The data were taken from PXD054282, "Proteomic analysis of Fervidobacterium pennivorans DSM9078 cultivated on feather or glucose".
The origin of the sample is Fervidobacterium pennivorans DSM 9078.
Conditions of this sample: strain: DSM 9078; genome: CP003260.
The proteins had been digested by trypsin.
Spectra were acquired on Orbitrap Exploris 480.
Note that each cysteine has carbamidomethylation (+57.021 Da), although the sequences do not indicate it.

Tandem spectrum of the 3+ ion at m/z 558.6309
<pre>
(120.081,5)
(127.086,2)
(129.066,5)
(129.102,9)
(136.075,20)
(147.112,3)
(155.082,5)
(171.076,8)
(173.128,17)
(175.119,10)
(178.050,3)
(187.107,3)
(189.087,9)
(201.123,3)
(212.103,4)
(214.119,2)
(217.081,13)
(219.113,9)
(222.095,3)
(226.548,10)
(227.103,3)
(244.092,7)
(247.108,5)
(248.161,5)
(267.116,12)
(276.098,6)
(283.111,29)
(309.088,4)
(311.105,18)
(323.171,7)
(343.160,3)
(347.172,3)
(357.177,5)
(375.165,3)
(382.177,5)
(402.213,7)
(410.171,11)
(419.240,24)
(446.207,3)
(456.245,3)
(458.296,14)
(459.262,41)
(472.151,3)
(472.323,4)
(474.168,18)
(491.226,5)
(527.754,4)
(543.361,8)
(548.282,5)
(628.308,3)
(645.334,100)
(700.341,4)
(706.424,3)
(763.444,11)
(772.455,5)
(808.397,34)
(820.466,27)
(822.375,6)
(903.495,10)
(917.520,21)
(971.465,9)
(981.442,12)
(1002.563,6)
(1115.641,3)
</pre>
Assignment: TDVNELVMAKDPLTK 90%
Mods: none | Molecular formula: C72H124N18O25S | Monoisotopic mass: 1672.8706 Da | Taxon: Fervidobacterium pennivorans | Observed mass: 1672.871 Da
Peak identities:
129.102: y1-H2O
147.112: y1
189.087: a2
217.081: b2
248.161: y2
458.296: y4
772.455: y7
903.495: y8
1002.563: y9
1115.641: y10